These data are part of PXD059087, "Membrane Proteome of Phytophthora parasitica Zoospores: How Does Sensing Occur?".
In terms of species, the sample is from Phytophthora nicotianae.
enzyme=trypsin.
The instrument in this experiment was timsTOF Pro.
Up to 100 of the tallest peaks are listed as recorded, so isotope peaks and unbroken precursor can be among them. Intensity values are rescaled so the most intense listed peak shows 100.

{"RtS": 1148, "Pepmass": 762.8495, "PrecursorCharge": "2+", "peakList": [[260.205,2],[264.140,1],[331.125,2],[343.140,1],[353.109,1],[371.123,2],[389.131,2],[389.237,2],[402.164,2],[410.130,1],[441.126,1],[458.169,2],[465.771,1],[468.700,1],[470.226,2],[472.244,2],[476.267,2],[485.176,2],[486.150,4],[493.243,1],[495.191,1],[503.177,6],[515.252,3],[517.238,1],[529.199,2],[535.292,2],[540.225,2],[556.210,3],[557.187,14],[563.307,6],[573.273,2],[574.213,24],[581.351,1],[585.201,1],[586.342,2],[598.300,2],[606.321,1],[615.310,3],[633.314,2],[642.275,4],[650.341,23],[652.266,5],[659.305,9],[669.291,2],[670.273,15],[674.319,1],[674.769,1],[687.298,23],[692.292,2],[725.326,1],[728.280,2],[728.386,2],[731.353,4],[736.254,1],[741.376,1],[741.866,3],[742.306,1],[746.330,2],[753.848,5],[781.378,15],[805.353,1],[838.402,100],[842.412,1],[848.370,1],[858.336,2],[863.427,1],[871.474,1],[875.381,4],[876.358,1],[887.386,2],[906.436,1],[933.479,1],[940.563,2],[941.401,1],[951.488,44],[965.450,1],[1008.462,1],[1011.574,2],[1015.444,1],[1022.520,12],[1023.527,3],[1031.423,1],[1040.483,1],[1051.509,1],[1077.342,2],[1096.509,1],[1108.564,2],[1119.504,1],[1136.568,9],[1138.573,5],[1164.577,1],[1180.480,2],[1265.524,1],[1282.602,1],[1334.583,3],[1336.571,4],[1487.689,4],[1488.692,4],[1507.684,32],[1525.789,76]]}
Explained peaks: 389.237 = y3 | 476.267 = y4 | 563.307 = y5 | 650.341 = y6 | 781.378 = y7 | 838.402 = y8 | 951.488 = y9 | 1022.520 = y10 | 1136.568 = y11 | 633.314 = y12++ | 389.131 = b4 | 503.177 = b5 | 574.213 = b6 | 687.298 = b7 | 933.479 = y9-H2O | 725.326 = y14-H2O++ | 371.123 = b4-H2O | 486.150 = b5-NH3 | 556.210 = b6-H2O | 557.187 = b6-NH3 | 669.291 = b7-H2O | 670.273 = b7-NH3 | 858.336 = b9-NH3 | 1031.423 = b11-H2O | 659.305 = a7 | 753.848 = precursor-H2O++ | 331.125 = int. SEN | 402.164 = int. SENA | 1023.527 = y10 isotope
Peptide: GDSENAIGMSSSELK
Match confidence: 99%
Other contenders: none close
Mods: none | Monoisotopic mass: 1523.6774 Da | Precursor mass error: +4.7 ppm | Bonds covered: 10 of 14 | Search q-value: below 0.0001 | Neutral mass: 1523.684 Da | Residues the ladder does not order: G1-S3, E13-K15